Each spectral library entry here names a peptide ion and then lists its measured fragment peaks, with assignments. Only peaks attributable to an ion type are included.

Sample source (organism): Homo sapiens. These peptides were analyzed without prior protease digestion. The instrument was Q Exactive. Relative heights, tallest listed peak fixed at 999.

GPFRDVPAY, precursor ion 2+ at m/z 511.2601
127.086  27 a2 / 136.076  324 Imm-Y / 141.102  130 int. PA-CO / 155.082  33 b2
169.097  195 int. PA / 182.081  477 y1 / 253.118  53 y2 / 350.170  249 y3
458.254  54 b4 / 516.257  46 int. PFRD / 573.277  554 b5 / 615.324  50 int. PFRDV
644.352  735 a6 / 654.336  24 b6-H2O / 672.346  974 b6 / 720.368  25 y6
769.398  203 b7 / 812.440  819 a8 / 840.436  999 b8 / 867.433  90 y7
Certainty: 0.99

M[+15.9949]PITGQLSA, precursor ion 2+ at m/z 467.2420
159.077  116 y2-H2O / 177.087  546 y2 / 245.097  116 b2 / 294.181  128 b3-CH4SO
358.179  164 b3 / 459.229  212 b4 / 497.273  92 int. PITGQ / 516.250  144 b5
580.308  333 b6-CH4SO / 644.307  999 b6 / 693.389  178 b7-CH4SO / 757.390  248 b7
Certainty: 0.99

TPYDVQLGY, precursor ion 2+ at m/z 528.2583
136.076  940 Imm-Y / 171.113  69 a2 / 182.081  999 y1 / 199.108  75 b2
228.134  46 int. VQ / 233.128  110 int. PY-CO / 239.103  576 y2 / 261.124  98 int. PY
362.172  91 b3 / 376.149  478 int. PYD / 459.187  79 b4-H2O / 475.216  139 int. PYDV
477.198  363 b4 / 548.276  142 a5 / 558.254  131 b5-H2O / 576.266  517 b5
603.276  182 int. PYDVQ / 686.310  352 b6-H2O / 704.324  793 b6 / 856.418  50 b8-H2O
Certainty: 0.99

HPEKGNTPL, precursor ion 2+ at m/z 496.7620
132.101  30 y1 / 227.103  21 int. PE / 229.155  999 y2 / 235.119  205 b2
330.202  39 y3 / 332.164  25 b6²⁺ / 346.151  118 b3-H2O / 355.197  51 int. PEK
374.178  22 b7-NH3²⁺ / 526.264  58 int. PEKGN / 627.309  226 int. PEKGNT / 645.313  101 b6-H2O
663.320  101 b6 / 736.372  60 a7 / 746.357  457 b7-H2O / 758.404  51 y7
764.367  256 b7 / 833.426  92 a8 / 837.447  80 y8-H2O / 838.437  60 y8-NH3
843.408  110 b8-H2O / 855.457  605 y8 / 861.423  60 b8 / 992.516  490 parent
Certainty: 0.99

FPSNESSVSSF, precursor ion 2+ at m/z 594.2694
147.077  100 int. SS-CO / 166.086  999 y1 / 175.071  206 int. SS / 217.134  64 a2
235.108  115 y2-H2O / 244.094  38 int. NE / 245.129  53 b2 / 253.118  652 y2
299.136  56 int. PSN / 340.149  77 y3 / 428.178  282 int. PSNE / 515.210  189 int. PSNES
558.221  39 b5-NH3 / 575.243  237 b5 / 602.243  66 int. PSNESS / 644.266  153 b6-H2O
662.276  118 b6 / 721.311  37 a7 / 731.299  319 b7-H2O / 732.292  164 b7-NH3
742.313  65 y7 / 749.311  328 b7 / 820.383  148 a8 / 830.363  117 b8-H2O
831.353  118 b8-NH3 / 848.373  168 b8 / 917.405  289 b9-H2O / 935.410  50 b9
1004.437  55 b10-H2O
Certainty: 0.98